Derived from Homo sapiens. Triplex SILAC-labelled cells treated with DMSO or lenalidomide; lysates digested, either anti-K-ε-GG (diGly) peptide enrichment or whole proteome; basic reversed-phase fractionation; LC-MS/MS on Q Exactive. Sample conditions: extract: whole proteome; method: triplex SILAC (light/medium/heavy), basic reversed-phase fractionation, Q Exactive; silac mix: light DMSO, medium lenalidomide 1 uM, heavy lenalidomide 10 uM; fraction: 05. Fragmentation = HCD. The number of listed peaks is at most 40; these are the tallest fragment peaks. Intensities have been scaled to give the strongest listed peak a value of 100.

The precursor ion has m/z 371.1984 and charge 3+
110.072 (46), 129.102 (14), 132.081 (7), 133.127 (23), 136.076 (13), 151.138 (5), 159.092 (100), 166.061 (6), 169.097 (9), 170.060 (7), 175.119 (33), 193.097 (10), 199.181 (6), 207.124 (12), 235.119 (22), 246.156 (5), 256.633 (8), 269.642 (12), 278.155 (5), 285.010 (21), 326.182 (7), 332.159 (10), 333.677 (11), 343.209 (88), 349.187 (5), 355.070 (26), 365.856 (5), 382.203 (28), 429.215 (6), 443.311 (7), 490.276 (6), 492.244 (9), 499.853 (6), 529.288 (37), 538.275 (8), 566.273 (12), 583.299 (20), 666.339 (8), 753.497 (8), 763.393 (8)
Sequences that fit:
  KGYPHWPAR (99%)
Modified residues: none
Monoisotopic mass: 1110.5723 Da
Explained intensity: 72%
Measured neutral mass: 1110.573 Da
Stretches of unproven order: G2-Y3
Ions assigned: imm(W) at 159.092, y3 at 343.209, imm(H) at 110.072, y4 at 529.288, y1 at 175.119, y6²⁺ at 382.203, int PH at 235.119, b5 at 583.299, imm(Y) at 136.076, b5-NH3 at 566.273, int PH-CO at 207.124, y5²⁺ at 333.677, b3-NH3 at 332.159, y8²⁺ at 492.244, b2-NH3 at 169.097, y6 at 763.393, y4-NH3²⁺ at 256.633, y3-NH3 at 326.182, b4-NH3 at 429.215, y2 at 246.156, b3 at 349.187